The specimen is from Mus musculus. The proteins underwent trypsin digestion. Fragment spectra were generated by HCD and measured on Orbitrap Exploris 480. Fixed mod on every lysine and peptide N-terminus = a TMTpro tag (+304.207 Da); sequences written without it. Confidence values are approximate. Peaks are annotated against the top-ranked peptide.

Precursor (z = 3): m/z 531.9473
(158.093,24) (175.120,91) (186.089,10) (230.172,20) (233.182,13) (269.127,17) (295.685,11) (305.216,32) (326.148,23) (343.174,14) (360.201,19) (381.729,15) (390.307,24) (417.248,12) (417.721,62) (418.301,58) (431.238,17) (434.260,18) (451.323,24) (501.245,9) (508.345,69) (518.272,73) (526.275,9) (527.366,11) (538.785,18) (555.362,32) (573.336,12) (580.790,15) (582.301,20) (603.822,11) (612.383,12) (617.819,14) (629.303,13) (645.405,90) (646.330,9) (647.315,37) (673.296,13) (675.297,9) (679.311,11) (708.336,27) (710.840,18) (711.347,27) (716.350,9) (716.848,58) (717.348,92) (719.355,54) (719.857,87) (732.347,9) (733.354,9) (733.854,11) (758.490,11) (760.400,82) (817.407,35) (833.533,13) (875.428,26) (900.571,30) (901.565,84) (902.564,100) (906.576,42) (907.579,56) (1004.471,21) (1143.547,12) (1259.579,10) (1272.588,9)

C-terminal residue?
The residue is arginine (R).

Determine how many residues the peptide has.
The peptide is 11 residues long.

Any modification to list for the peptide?
None.

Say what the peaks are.
y1-NH3 158.09, y1 175.12, b2²⁺ 295.69, tag ion 305.22, y3-NH3 343.17, y3 360.20, b4²⁺ 417.72, y4 431.24, b1 434.26, y5-NH3 501.25, y5 518.27, precursor-NH3³⁺ 526.28, b6²⁺ 538.79, b2-NH3 573.34, y10²⁺ 580.79, b7²⁺ 582.30, b8²⁺ 617.82, y6-H2O 629.30, b9²⁺ 646.33, y6 647.32, y7 760.40, b4-NH3 817.41, y8 875.43, y9 1004.47, y10-NH3 1143.55

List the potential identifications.
EREDLESAGQR (99%)

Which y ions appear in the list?
y1, y3, y4, y5, y6, y7, y8, y9 and y10.